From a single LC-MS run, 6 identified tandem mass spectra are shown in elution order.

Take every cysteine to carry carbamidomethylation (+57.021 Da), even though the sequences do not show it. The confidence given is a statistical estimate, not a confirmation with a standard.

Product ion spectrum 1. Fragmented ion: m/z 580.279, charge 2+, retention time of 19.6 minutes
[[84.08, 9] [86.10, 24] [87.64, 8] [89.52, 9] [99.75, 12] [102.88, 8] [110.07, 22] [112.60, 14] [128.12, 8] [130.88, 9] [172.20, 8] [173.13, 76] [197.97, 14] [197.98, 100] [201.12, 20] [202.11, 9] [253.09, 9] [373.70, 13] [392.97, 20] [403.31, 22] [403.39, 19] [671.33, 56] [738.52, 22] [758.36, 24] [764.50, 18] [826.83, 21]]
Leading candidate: SLSNSGGCHLK (confidence 0.90)
Modified residues: only the fixed ones
Cleavages seen: 3 of 10
Annotated peaks:
84.08,Imm-K-17
86.10,Imm-L/I
110.07,Imm-H
173.13,a(2)
201.12,b(2)
671.33,y(6)
758.36,y(7)

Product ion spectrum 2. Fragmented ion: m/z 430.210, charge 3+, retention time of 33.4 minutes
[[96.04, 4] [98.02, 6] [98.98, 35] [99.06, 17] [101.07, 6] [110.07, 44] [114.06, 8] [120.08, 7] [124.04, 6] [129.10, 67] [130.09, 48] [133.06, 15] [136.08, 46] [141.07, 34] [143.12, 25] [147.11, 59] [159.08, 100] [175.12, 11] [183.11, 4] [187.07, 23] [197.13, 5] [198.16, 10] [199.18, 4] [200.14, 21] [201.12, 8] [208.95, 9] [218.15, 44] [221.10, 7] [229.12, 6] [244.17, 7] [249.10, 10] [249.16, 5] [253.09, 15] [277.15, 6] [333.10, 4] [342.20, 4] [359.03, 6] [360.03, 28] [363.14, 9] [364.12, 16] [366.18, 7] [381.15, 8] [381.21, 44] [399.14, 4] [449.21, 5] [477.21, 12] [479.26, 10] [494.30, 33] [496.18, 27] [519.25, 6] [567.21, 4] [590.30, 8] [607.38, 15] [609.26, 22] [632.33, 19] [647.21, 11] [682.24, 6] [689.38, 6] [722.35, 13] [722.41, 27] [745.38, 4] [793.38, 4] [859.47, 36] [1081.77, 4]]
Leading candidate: DADQHDILYAK (confidence 0.99)
Modified residues: none
Cleavages seen: 8 of 10
Annotated peaks:
101.07,Imm-Q
110.07,Imm-H
129.10,y(1)-18
130.09,y(1)-17
136.08,Imm-Y
147.11,y(1)
159.08,a(2)
187.07,b(2)
200.14,y(2)-18
201.12,y(2)-17
218.15,y(2)
229.12,internal DI
249.16,internal LY-28
253.09,internal HD
277.15,internal LY
342.20,internal DIL
366.18,internal HDI
381.15,internal DQH
381.21,y(3)
479.26,internal HDIL
494.30,y(4)
496.18,internal DQHD
567.21,b(5)
607.38,y(5)
682.24,b(6)
722.41,y(6)
859.47,y(7)

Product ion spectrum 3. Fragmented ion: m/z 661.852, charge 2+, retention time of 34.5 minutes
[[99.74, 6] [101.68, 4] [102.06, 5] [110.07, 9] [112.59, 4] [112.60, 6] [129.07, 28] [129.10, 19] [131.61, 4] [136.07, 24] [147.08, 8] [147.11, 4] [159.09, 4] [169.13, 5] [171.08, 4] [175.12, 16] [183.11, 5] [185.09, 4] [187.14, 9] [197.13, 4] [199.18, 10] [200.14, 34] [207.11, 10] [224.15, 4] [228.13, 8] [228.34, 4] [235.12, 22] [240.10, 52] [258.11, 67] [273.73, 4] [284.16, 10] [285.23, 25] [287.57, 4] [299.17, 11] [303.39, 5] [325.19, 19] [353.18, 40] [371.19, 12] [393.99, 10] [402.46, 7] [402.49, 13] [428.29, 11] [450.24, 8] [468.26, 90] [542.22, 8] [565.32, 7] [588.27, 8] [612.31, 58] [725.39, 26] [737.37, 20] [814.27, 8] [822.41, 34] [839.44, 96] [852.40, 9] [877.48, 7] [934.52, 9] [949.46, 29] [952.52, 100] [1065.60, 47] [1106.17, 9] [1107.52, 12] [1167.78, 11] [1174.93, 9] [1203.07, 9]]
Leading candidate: EQIINLGSPHSK (confidence 0.90)
Modified residues: none
Cleavages seen: 7 of 11
Annotated peaks:
102.06,a(1)
110.07,Imm-H
129.10,y(1)-18
147.11,y(1)
185.09,internal SP
200.14,internal IN-28
228.13,internal IN
235.12,internal PH
240.10,b(2)-18
258.11,b(2)
353.18,b(3)-18
371.19,b(3)
450.24,y(4)-18
468.26,y(4)
612.31,y(6)
725.39,y(7)
822.41,y(8)-17
839.44,y(8)
1065.60,y(10)

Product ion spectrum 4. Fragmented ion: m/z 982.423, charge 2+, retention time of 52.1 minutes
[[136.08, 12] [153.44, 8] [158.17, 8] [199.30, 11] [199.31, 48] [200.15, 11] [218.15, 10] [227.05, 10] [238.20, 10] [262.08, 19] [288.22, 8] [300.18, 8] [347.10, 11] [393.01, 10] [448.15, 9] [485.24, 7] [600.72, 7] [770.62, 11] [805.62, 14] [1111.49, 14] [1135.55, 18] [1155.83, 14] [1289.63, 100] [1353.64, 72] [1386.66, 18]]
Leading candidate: TCEGYPGSM[Oxidation]NYLELDAK (confidence 0.90)
Modified residues: oxidation on M9
Cleavages seen: 4 of 16
Annotated peaks:
136.08,Imm-Y
218.15,y(2)
262.08,b(2)
347.10,internal CEG
448.15,b(4)
1289.63,y(12)-64
1353.64,y(12)

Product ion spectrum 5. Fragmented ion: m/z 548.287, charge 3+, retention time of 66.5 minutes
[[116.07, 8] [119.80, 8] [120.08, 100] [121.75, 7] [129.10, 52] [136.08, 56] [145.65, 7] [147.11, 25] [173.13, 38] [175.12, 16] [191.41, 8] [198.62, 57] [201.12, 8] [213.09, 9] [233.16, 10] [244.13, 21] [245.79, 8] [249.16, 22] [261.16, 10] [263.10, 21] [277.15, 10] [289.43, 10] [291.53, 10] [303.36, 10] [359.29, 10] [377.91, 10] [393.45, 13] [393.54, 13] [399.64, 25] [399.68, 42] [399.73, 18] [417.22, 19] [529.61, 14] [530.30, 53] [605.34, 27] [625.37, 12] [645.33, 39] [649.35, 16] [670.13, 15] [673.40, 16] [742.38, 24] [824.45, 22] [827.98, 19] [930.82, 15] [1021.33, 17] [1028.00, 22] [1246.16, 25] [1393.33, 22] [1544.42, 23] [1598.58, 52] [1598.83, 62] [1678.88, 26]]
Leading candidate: YLLDLPDAPDINQR (confidence 0.90)
Modified residues: none
Cleavages seen: 6 of 13
Annotated peaks:
136.08,Imm-Y
175.12,y(1)
249.16,a(2)
277.15,b(2)
417.22,y(3)
530.30,y(4)
645.33,y(5)
742.38,y(6)

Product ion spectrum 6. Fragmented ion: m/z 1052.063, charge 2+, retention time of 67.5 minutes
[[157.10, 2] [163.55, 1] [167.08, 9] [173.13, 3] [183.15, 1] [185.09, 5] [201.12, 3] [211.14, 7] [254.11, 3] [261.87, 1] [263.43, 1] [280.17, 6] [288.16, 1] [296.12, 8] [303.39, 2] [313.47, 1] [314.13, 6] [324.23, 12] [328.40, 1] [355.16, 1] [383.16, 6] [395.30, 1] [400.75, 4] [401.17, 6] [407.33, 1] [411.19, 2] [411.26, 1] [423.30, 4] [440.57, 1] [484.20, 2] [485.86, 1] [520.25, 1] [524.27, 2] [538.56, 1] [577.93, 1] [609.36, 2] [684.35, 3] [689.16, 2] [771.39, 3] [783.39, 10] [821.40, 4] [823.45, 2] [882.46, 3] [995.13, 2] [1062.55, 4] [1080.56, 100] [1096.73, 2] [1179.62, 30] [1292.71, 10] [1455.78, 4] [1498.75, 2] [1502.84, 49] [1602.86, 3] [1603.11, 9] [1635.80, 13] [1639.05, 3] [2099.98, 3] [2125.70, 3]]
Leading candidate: TVSPSEPLLVPTVGTLDSYK (confidence 0.90)
Modified residues: none
Cleavages seen: 8 of 19
Annotated peaks:
157.10,internal VG
167.08,internal SP-18
173.13,a(2)
183.15,internal PL-28
185.09,internal SP
201.12,b(2)
211.14,internal PL
288.16,b(3)
296.12,internal PSE-18
314.13,internal PSE
324.23,internal PLL
401.17,internal SPSE
411.19,internal PSEP
423.30,internal PLLV
524.27,internal PSEPL
783.39,y(7)
882.46,y(8)
1062.55,y(10)-18
1080.56,y(10)
1179.62,y(11)
1292.71,y(12)
1502.84,y(14)

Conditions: Sample species: Schistosoma mansoni. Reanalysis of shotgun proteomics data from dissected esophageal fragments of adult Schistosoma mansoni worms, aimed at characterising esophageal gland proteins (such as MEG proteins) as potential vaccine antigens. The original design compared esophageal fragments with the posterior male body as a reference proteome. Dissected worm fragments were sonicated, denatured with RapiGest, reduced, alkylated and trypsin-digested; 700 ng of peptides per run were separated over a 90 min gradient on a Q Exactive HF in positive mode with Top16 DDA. Experimental condition: material: esophageal fragment of adult worm; time: adult, 45 days after mouse infection. The proteins were cleaved with trypsin. Spectra from Q Exactive HF.